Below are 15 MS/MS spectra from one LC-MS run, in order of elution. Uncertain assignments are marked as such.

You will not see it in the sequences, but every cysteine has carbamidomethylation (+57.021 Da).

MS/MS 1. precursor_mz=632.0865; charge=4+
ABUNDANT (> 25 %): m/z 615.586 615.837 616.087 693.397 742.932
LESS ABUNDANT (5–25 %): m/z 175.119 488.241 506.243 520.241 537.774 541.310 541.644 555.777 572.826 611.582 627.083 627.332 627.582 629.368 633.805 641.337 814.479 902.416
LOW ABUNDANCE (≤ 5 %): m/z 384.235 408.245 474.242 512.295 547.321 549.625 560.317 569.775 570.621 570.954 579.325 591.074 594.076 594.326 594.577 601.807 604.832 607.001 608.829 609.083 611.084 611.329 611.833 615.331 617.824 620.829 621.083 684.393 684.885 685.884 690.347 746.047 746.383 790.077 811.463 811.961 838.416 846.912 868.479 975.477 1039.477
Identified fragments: y1 at 175.12, b3 at 384.24, b4 at 512.30, b9^2 at 520.24, y15^3 at 541.31, y15^3 M+1 at 541.64, y5 at 547.32, y16^3 at 560.32, b10^2 at 569.78, b15^3 at 570.62, b15^3 M+1 at 570.95, y11^2 at 572.83, y17^3 at 579.33, precursor-CH4SO^4 at 615.59, precursor-CH4SO^4 M+1 at 615.84, precursor-CH4SO^4 M+2 at 616.09, precursor-H2O^4 at 627.08, precursor-NH3^4 at 627.33, precursor-NH3^4 M+1 at 627.58, y12^2 at 629.37, b11^2 at 633.81, b5 at 641.34, y13-H2O^2 at 684.39, y13-NH3^2 at 684.89, b12^2 at 690.35, y13^2 at 693.40, y14^2 at 742.93, b21^3 at 746.05, b21^3 M+1 at 746.38, y15^2 at 811.46, y15^2 M+1 at 811.96, y8 at 814.48, b8-CH4SO at 838.42, b15-NH3^2 at 846.91, y17^2 at 868.48, b8 at 902.42, b9-CH4SO at 975.48, b9 at 1039.48
Likeliest peptide: RNIQEM[+15.9949]GGHVQISSRPGLGTTIR picked at isotope +2
Confidence: firm, 99%
Lower-ranked matches: -
Modified residues: oxidation on M6
Monoisotopic mass: 2522.3136 Da
Bond coverage: 14 of 22
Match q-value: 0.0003
Protein match: Chemotaxis protein CheA (cheA1, Q0K4N4)
Measured neutral mass: 2524.317 Da (M+2 peak)

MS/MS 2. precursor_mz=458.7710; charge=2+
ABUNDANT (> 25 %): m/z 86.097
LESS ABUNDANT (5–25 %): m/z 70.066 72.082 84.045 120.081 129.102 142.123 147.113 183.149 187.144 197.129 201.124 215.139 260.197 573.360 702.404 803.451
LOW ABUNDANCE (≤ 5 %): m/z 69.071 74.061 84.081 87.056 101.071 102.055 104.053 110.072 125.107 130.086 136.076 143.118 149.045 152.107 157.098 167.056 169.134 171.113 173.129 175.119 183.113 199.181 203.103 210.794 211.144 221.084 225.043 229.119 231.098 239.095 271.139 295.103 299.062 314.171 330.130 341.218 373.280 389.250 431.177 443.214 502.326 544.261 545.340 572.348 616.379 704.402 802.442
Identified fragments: Imm-T at 74.06, Imm-E-H2O at 84.05, Imm-K-NH3 at 84.08, Imm-L/I at 86.10, Imm-E at 102.06, y1-H2O at 129.10, y1-NH3 at 130.09, y1 at 147.11, a2 at 187.14, b2-H2O at 197.13, int TE-CO at 203.10, b2 at 215.14, int TE at 231.10, y2 at 260.20, int AEI at 314.17, int EAE at 330.13, y3 at 373.28, int TEAE at 431.18, int EAEI at 443.21, y4 at 502.33, b5 at 544.26, y5 at 573.36, y6 at 702.40, y7 at 803.45
Likeliest peptide: LTEAEILK
Confidence: firm, 99%
Lower-ranked matches: -
Modified residues: none
Monoisotopic mass: 915.5277 Da
Bond coverage: 7 of 7
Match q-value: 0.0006
Measured neutral mass: 915.527 Da

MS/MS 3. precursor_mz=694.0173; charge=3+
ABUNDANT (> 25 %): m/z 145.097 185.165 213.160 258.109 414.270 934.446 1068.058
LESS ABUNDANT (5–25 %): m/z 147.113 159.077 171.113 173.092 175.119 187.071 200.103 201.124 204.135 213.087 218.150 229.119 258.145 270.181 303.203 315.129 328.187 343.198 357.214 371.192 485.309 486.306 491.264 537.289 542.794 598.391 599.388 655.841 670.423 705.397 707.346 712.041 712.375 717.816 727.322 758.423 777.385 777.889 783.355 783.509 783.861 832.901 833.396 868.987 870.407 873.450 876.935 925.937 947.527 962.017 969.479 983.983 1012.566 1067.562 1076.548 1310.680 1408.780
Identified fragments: y1 at 147.11, int N[+0.9840]A-CO at 159.08, int IG at 171.11, a2 at 185.17, int N[+0.9840]A at 187.07, int AQ at 200.10, y2 at 204.14, b2 at 213.16, int QE at 258.11, y3 at 303.20, int N[+0.9840]AQ at 315.13, b3 at 328.19, y5 at 491.26, y10^2 at 542.79, y12^2 at 655.84, y7 at 705.40, y14^2 at 777.39, y14^2 M+1 at 777.89, y15-NH3^2 at 832.90, y15-NH3^2 M+1 at 833.40, y16^2 at 876.94, y17-NH3^2 at 925.94, y17^2 at 934.45, y9 at 947.53, y18^2 at 983.98, y10-NH3 at 1067.56, y12 at 1310.68
Likeliest peptide: LVN[+0.9840]AQENPEHEITIGMVGK
Confidence: firm, 99%
Lower-ranked matches: -
Modified residues: deamidation on N3
Monoisotopic mass: 2079.0307 Da
Bond coverage: 12 of 18
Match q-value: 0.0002
Protein match: CTP synthase (pyrG, Q0KCE5)
Measured neutral mass: 2079.030 Da

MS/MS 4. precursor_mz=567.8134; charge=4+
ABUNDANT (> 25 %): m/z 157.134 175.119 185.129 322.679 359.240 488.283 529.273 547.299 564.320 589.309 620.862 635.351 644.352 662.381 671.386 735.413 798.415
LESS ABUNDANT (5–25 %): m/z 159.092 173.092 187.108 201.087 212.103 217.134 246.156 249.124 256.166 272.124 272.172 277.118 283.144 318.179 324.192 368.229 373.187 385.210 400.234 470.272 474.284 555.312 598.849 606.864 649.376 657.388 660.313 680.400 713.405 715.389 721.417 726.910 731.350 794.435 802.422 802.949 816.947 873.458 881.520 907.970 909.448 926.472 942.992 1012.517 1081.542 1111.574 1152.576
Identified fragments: int LA-CO at 157.13, y1 at 175.12, int LA at 185.13, y2 at 246.16, int FE-CO at 249.12, int FE at 277.12, y5^2 at 318.18, y3 at 359.24, y4-H2O at 470.27, b4 at 474.28, y4 at 488.28, b10-H2O^2 at 555.31, b10^2 at 564.32, b5 at 589.31, b11^2 at 620.86, y5 at 635.35, b12-H2O^2 at 662.38, b12^2 at 671.39, b13^2 at 735.41, y6 at 798.42, b14^2 at 816.95, y7-NH3 at 909.45, y7 at 926.47
Likeliest peptide: RFGLDPARLTLTQYFELAR picked at isotope +1
Confidence: firm, 99%
Lower-ranked matches: -
Modified residues: none
Monoisotopic mass: 2266.2222 Da
Bond coverage: 11 of 18
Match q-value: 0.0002
Protein match: 5-methyltetrahydropteroyltriglutamate--homocysteine methyltransferase (metE, Q0K0V6)
Measured neutral mass: 2267.224 Da (M+1 peak)

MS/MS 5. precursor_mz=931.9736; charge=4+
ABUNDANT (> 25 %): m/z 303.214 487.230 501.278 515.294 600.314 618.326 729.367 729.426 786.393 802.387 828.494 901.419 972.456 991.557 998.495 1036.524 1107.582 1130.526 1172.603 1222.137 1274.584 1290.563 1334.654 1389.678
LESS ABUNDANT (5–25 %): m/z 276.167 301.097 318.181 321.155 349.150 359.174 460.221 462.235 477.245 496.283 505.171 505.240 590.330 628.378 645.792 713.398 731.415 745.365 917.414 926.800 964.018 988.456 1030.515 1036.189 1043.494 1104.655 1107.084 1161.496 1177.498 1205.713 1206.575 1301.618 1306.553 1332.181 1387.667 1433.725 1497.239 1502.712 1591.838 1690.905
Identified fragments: y2 at 303.21, int GFI at 318.18, int GSGF at 349.15, a6 at 477.25, b6-H2O at 487.23, y8^2 at 496.28, b6 at 505.24, y4 at 515.29, a7 at 590.33, b7-H2O at 600.31, b7 at 618.33, y5 at 628.38, b8-H2O at 713.40, y6 at 729.43, b8 at 731.42, y7 at 828.49, y25^3 at 926.80, y17^2 at 964.02, y8 at 991.56, y27^3 at 998.50, y28^3 at 1036.19, y28^3 M+1 at 1036.52, y20^2 at 1107.08, y20^2 M+1 at 1107.58, y21^2 at 1172.60, y22^2 at 1222.14, b26-H2O^2 at 1301.62, y24^2 at 1332.18, y27^2 at 1497.24, y14 at 1591.84, y15 at 1690.91
Likeliest peptide: GVGSGFIISQDGYVMTNAHVVADAETIYVTLPDKR picked at isotope +1
Confidence: firm, 99%
Lower-ranked matches: -
Modified residues: none
Monoisotopic mass: 3722.8614 Da
Bond coverage: 17 of 34
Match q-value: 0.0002
Protein match: Probable periplasmic serine endoprotease DegP-like (H16_A2560, Q0K8M8)
Measured neutral mass: 3723.865 Da (M+1 peak)

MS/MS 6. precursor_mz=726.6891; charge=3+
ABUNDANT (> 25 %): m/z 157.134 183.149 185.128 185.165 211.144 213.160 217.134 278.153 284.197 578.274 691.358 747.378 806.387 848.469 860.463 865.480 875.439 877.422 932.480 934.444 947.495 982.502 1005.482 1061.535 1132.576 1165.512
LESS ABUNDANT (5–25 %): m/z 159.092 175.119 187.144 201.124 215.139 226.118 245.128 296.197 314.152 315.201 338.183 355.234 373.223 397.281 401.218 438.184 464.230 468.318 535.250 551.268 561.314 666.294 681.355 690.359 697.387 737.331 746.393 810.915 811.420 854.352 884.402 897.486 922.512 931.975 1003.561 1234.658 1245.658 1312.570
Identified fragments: a2 at 157.13, Imm-W at 159.09, b2 at 185.13, int IV-CO at 185.17, int IV at 213.16, int GPA at 226.12, y2 at 278.15, b3 at 284.20, b4 at 397.28, y3 at 464.23, b5 at 468.32, y4 at 578.27, y5 at 691.36, b8 at 697.39, y6 at 806.39, b10 at 865.48, y7 at 877.42, y8 at 934.44, y9 at 1005.48, y10 at 1165.51, y11 at 1312.57
Likeliest peptide: AIVLAGN[+0.9840]GPAFCAGADLNWMK picked at isotope +1
Confidence: good, 90%
Lower-ranked matches: -
Modified residues: deamidation on N7
Monoisotopic mass: 2176.0445 Da
Bond coverage: 15 of 20
Protein match: Enoyl-CoA hydratase/carnithine racemase (H16_A0179, Q0KF90)
Measured neutral mass: 2177.045 Da (M+1 peak)

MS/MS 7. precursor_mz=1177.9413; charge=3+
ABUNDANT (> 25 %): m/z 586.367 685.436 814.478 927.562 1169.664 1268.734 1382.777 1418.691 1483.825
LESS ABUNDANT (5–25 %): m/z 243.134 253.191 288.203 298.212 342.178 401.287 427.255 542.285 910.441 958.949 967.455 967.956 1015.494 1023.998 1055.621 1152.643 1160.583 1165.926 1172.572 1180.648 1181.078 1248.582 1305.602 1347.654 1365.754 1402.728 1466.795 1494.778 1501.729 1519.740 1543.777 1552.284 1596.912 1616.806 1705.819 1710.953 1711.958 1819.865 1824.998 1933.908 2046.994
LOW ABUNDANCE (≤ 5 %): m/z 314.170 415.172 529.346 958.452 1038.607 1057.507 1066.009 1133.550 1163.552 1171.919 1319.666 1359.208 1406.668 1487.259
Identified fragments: int LE at 243.13, y2 at 288.20, b3 at 298.21, int ALE at 314.17, int NNL at 342.18, y3 at 401.29, int WNN at 415.17, b4 at 427.26, y4 at 529.35, b5 at 542.29, y5 at 586.37, y6 at 685.44, y7 at 814.48, b16^2 at 910.44, y8 at 927.56, b17-H2O^2 at 958.45, b17-NH3^2 at 958.95, b17^2 at 967.46, b17^2 M+1 at 967.96, b18-NH3^2 at 1015.49, b18^2 at 1024.00, y9 at 1055.62, b19-NH3^2 at 1066.01, b10 at 1133.55, y10-NH3 at 1152.64, y10 at 1169.66, b21-NH3^2 at 1172.57, b21^2 at 1181.08, b11 at 1248.58, y11 at 1268.73, a12 at 1319.67, b12 at 1347.65, y12-NH3 at 1365.75, y12 at 1382.78, b13 at 1418.69, y13-NH3 at 1466.80, y13 at 1483.83, y26^2 at 1494.78, b14-H2O at 1501.73, b14 at 1519.74, y27-NH3^2 at 1543.78, y27^2 at 1552.28, y14 at 1596.91, y28^2 at 1616.81, b15 at 1705.82, y15 at 1710.95, y15 M+1 at 1711.96, b16 at 1819.87, y16 at 1825.00, b17 at 1933.91, b18 at 2046.99
Likeliest peptide: IALEN[+0.9840]GQSYRDVATWNNLTNVNQIEVGQLLR picked at isotope +2
Confidence: good, 90%
Lower-ranked matches: -
Modified residues: deamidation on N5
Monoisotopic mass: 3528.7961 Da
Bond coverage: 23 of 30
Measured neutral mass: 3530.802 Da (M+2 peak)

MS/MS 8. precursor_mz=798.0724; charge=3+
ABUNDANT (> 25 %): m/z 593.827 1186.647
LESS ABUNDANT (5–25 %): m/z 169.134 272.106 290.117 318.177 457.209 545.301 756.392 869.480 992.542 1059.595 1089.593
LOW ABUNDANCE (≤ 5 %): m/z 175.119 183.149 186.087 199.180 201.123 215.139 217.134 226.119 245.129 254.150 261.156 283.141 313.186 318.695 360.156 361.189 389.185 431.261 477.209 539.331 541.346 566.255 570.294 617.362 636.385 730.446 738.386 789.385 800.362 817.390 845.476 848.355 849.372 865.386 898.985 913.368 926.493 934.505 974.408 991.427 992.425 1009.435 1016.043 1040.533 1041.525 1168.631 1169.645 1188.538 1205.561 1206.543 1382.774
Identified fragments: int NA at 186.09, int LS at 201.12, int PF-CO at 217.13, int PF at 245.13, int GPV at 254.15, y2 at 261.16, b3-H2O at 272.11, b3 at 290.12, y3 at 318.18, int PFD at 360.16, a4 at 361.19, b4 at 389.19, y4 at 431.26, int PPFD at 457.21, y10^2 at 545.30, int PPFDL at 570.29, y11^2 at 593.83, y6 at 617.36, y7 at 730.45, y8 at 845.48, b9-NH3 at 848.36, b9 at 865.39, b11-H2O at 991.43, b11-H2O M+1 at 992.43, y9 at 992.54, b11 at 1009.44, y10 at 1089.59, y11-H2O at 1168.63, y11 at 1186.65, b13-NH3 at 1188.54, b13 at 1205.56, y13 at 1382.77
Likeliest peptide: GTMVSFGNASGPVPPFDLSVLGNK picked at isotope +1
Confidence: firm, 99%
Lower-ranked matches: -
Modified residues: none
Monoisotopic mass: 2390.1940 Da
Bond coverage: 13 of 23
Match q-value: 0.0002
Protein match: Quinone oxidoreductase (H16_A0933, Q0KD42)
Measured neutral mass: 2391.195 Da (M+1 peak)

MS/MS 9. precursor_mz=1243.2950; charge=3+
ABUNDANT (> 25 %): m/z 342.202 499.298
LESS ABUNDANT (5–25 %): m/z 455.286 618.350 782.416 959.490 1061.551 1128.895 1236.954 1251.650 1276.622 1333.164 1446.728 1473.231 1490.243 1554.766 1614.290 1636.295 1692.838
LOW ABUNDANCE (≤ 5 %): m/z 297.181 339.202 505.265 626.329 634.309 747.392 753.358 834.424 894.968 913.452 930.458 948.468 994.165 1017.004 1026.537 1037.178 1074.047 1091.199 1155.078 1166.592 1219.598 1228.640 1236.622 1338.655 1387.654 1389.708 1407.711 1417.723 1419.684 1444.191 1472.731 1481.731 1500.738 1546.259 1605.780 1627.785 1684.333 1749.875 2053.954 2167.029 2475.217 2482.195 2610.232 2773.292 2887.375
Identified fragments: int PQL at 339.20, b3 at 342.20, b4 at 455.29, y4 at 499.30, y9-NH3^2 at 505.27, b5 at 618.35, y11^2 at 626.33, b6 at 747.39, y7 at 782.42, b7 at 834.42, y15^2 at 894.97, y8 at 913.45, b8-H2O at 930.46, b8 at 948.47, y16^2 at 959.49, y17^2 at 1017.00, y9 at 1026.54, b9 at 1061.55, y28^3 at 1128.90, y19^2 at 1155.08, y29^3 at 1166.59, y20^2 at 1219.60, precursor-H2O^3 at 1236.62, precursor-NH3^3 at 1236.95, y11 at 1251.65, y21^2 at 1276.62, y22^2 at 1333.16, y23^2 at 1389.71, b12 at 1417.72, y24^2 at 1446.73, b24^2 at 1472.73, b24^2 M+1 at 1473.23, y25-NH3^2 at 1481.73, y25^2 at 1490.24, y26-NH3^2 at 1546.26, y26^2 at 1554.77, b27-NH3^2 at 1605.78, b27^2 at 1614.29, y27-NH3^2 at 1627.79, y27^2 at 1636.30, y28-NH3^2 at 1684.33, y28^2 at 1692.84, b20 at 2475.22
Likeliest peptide: DLILYESNIINEYIDERFPHPQLMPADPVQR picked at isotope +2
Confidence: firm, 99%
Lower-ranked matches: -
Modified residues: none
Monoisotopic mass: 3724.8559 Da
Bond coverage: 19 of 30
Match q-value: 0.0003
Protein match: Glutathione S-transferase (sspA, Q0K6A8)
Measured neutral mass: 3726.863 Da (M+2 peak)

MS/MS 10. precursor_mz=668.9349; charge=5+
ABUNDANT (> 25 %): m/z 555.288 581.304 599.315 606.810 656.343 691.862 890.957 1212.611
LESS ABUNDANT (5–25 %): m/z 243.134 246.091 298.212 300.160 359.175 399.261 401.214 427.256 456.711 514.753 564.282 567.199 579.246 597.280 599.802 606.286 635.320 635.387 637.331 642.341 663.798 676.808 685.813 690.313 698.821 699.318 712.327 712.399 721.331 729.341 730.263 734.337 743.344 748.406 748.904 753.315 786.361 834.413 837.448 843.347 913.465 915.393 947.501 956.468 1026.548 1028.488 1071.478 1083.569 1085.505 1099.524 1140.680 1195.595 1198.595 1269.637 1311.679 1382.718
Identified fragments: b11^2 at 599.80, y29^5 at 606.29, b12^2 at 656.34, y14^2 at 729.34, b10 at 1083.57, b11 at 1198.60, b12 at 1311.68
Likeliest peptide: LPTASDTRQLDLLGEEAAAQDAEPHKAPGEHA picked at isotope +2
Confidence: tentative, 60%
Lower-ranked matches: another sequence or form [tentative, 40%]
Measured neutral mass: 3339.638 Da (M+2 peak)

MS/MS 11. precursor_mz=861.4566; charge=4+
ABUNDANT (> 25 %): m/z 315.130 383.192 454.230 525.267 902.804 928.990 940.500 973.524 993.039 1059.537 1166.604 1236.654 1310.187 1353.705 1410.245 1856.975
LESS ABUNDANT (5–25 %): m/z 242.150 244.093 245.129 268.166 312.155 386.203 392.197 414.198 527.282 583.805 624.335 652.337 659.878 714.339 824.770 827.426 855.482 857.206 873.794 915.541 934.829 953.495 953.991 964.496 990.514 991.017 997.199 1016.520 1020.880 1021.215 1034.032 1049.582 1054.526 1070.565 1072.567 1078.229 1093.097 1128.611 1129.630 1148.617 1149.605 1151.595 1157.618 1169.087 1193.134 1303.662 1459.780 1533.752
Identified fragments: int AAV at 242.15, int GDA at 244.09, b3 at 268.17, int GDAA at 315.13, b4 at 383.19, b5 at 454.23, b6 at 525.27, y9^2 at 583.81, b7 at 624.34, y10^2 at 652.34, y5 at 714.34, y21^3 at 824.77, y6 at 827.43, precursor-NH3^4 at 857.21, y22^3 at 873.79, y23^3 at 902.80, y15^2 at 928.99, y7 at 940.50, y25^3 at 973.52, y16^2 at 993.04, y26^3 at 997.20, y27^3 at 1020.88, y27^3 M+1 at 1021.22, y17^2 at 1049.58, y29^3 at 1078.23, y18^2 at 1093.10, y19-H2O^2 at 1148.62, y19^2 at 1157.62, y9 at 1166.60, y20^2 at 1193.13, y21^2 at 1236.65, y10 at 1303.66, y22^2 at 1310.19, y23^2 at 1353.71, y24^2 at 1410.25, y25^2 at 1459.78, y12 at 1533.75, y15 at 1856.98
Likeliest peptide: [+26.0157]-ALGDAAVLSFSAESIKPLITEHPELIFNFMR
Confidence: good, 85%
Lower-ranked matches: another sequence or form [speculative, 15%]
Modified residues: an acetaldehyde adduct on the N-terminus
Monoisotopic mass: 3441.8006 Da
Bond coverage: 21 of 30
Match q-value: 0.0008
Protein match: Cyclic nucleotide-binding domain-containing protein (hoxI, Q79IN9)
Measured neutral mass: 3441.797 Da

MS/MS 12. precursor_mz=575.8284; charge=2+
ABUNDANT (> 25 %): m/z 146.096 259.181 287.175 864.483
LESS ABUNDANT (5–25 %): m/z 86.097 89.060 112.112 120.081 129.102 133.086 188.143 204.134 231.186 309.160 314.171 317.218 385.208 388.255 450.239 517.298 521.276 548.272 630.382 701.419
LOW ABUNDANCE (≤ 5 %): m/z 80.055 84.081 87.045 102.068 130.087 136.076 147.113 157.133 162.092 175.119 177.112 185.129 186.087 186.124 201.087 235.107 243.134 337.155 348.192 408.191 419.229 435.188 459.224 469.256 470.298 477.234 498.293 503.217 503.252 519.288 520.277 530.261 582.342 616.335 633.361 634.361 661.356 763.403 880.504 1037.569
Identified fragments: no ion series assigned
Likeliest peptide: unknown
Measured neutral mass: 1149.642 Da

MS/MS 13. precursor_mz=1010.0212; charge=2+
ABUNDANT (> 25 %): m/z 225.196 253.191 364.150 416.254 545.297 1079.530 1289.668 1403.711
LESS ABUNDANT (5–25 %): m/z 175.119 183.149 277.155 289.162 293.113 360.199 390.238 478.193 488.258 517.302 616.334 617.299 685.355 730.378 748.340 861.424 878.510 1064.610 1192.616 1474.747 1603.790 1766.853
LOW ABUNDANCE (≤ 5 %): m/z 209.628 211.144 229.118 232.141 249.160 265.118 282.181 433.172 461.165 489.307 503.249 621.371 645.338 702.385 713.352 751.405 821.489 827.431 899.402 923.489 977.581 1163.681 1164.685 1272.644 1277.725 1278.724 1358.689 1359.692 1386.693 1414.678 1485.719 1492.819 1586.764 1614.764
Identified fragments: y1 at 175.12, int PI-CO at 183.15, int PI at 211.14, a2 at 225.20, y2 at 232.14, int LY-CO at 249.16, b2 at 253.19, int YE-CO at 265.12, int LY at 277.16, int PIA at 282.18, y3 at 289.16, int YE at 293.11, y4 at 360.20, int YEA at 364.15, b3 at 416.25, int YEAN at 478.19, y5 at 488.26, a4 at 517.30, b4 at 545.30, b5 at 616.33, y6 at 617.30, y12^2 at 645.34, a6 at 702.39, b6-NH3 at 713.35, b6 at 730.38, y7 at 748.34, b7 at 827.43, y8 at 861.42, b8-NH3 at 923.49, y10 at 1079.53, y11 at 1192.62, y12-NH3 at 1272.64, y12 at 1289.67, y13-NH3 at 1386.69, y13 at 1403.71, y14 at 1474.75, y15-NH3 at 1586.76, y15 at 1603.79, y16 at 1766.85
Likeliest peptide: [+26.0157]-LLYEANPIAFLMEQAGGR
Confidence: good, 90%
Lower-ranked matches: -
Modified residues: an acetaldehyde adduct on the N-terminus
Monoisotopic mass: 2018.0295 Da
Bond coverage: 15 of 17
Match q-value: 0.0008
Measured neutral mass: 2018.028 Da

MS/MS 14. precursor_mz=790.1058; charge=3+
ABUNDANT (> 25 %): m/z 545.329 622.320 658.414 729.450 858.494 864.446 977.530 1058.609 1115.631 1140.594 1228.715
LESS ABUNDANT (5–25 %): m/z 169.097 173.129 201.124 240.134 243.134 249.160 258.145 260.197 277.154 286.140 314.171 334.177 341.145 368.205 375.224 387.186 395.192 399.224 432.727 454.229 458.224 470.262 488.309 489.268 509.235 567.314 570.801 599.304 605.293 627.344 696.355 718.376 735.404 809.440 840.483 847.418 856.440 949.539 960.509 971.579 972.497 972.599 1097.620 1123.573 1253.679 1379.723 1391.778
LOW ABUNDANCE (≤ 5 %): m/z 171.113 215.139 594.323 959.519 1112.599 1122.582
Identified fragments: b2 at 169.10, int LG at 171.11, int SL-CO at 173.13, int SL at 201.12, int LE-CO at 215.14, int LGS-H2O at 240.13, int LE at 243.13, int LY-CO at 249.16, int LGS at 258.15, y2 at 260.20, int LY at 277.15, int GLD at 286.14, int LEA at 314.17, int YLG at 334.18, int PEN at 341.15, y3 at 375.22, int GSLE at 387.19, b4 at 395.19, int LGLD at 399.22, int PENI at 454.23, int ENIL at 470.26, y4 at 488.31, b5 at 509.24, y5 at 545.33, int PENIL at 567.31, a6 at 594.32, b6-NH3 at 605.29, b6 at 622.32, y6 at 658.41, int PENILE at 696.36, b7-NH3 at 718.38, y7 at 729.45, b7 at 735.40, y8-H2O at 840.48, b8-NH3 at 847.42, y8 at 858.49, b8 at 864.45, a9 at 949.54, b9-H2O at 959.52, b9-NH3 at 960.51, y9 at 971.58, b9 at 977.53, y10 at 1058.61, y11-H2O at 1097.62, a10 at 1112.60, y11 at 1115.63, b10-H2O at 1122.58, b10-NH3 at 1123.57, b10 at 1140.59, y12 at 1228.72, b11 at 1253.68, b13-H2O at 1379.72, y13 at 1391.78
Likeliest peptide: PAPENILELYLGSLEALGLDLK
Confidence: firm, 99%
Lower-ranked matches: -
Modified residues: none
Monoisotopic mass: 2367.2937 Da
Bond coverage: 18 of 21
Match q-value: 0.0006
Protein match: Glycine--tRNA ligase alpha subunit (glyQ, Q0KE98)
Measured neutral mass: 2367.296 Da

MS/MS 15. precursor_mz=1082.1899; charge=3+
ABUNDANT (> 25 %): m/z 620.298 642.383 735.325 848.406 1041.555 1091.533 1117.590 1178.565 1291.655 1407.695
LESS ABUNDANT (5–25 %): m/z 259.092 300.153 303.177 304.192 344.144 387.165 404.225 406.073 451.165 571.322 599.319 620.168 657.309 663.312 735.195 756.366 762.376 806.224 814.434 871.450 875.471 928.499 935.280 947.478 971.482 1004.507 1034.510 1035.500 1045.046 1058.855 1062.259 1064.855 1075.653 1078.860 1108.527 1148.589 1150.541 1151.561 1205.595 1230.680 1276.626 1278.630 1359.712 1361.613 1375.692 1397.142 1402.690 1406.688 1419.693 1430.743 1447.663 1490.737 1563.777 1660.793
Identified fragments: int EE at 259.09, int AEV at 300.15, y3 at 303.18, b3 at 387.17, y4 at 404.23, a5 at 571.32, b5 at 599.32, y6 at 620.30, y7 at 735.33, y8 at 848.41, y9 at 947.48, b9 at 971.48, y10 at 1034.51, y11 at 1091.53, y12 at 1178.57, b11 at 1205.60, b12 at 1276.63, y13 at 1291.66, y14-NH3 at 1402.69, y14 at 1419.69, y15 at 1490.74
Likeliest peptide: WAEVLSADVYAAFEEAAQLSGSVLDSETGAR picked at isotope +2
Confidence: firm, 99%
Lower-ranked matches: -
Modified residues: none
Monoisotopic mass: 3241.5415 Da
Bond coverage: 17 of 30
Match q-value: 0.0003
Protein match: oligopeptidase A (dcp, Q0KBW6)
Measured neutral mass: 3243.548 Da (M+2 peak)

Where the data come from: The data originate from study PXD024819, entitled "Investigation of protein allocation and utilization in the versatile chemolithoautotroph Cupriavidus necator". The sample analysed here came from Cupriavidus necator H16. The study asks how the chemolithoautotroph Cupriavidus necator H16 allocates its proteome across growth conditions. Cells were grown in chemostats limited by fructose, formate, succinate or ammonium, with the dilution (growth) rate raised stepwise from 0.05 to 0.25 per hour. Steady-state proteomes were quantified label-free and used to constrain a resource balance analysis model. Recorded for this sample: strain: H16 (DSM 428); genome: GCA_000009285.2; material: whole cells; setting: chemostat steady state; medium: minimal medium, ammonium limitation (fructose carbon source); dilution rate: 0.20 per hour. The proteins were cleaved with trypsin. The instrument in this experiment was Q Exactive HF; ions were fragmented by HCD.